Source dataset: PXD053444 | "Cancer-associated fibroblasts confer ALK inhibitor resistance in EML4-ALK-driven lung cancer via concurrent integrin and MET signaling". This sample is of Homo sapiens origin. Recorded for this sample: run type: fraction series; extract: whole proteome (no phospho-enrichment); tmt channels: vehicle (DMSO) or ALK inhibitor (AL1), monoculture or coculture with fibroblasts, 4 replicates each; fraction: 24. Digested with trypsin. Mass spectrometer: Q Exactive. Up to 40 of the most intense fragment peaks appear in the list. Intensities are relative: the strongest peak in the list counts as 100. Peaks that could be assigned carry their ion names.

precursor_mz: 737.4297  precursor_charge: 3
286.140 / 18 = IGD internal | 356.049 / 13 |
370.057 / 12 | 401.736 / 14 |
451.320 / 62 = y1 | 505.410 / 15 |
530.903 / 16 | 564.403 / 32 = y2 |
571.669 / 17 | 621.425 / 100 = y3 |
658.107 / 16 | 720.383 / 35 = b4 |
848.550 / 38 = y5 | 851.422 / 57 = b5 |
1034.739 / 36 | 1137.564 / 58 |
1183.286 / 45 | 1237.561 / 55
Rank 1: [TMTpro]-SAEQMIGDIINLGLK[TMTpro]
Match confidence: 90%
Next best: n/a
PTMs: a TMTpro tag on the N-terminus and a TMTpro tag on K15
Elemental formula: C85[13C]14H170N20[15N]4O29S
Explained intensity: 54%
Backbone bonds with an ion: 6 of 14
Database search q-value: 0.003
Protein's organism: Homo sapiens
Precursor neutral mass: 2209.267 Da
Residues whose order the peaks leave open: S1-Q4, I6-I10, N11-L12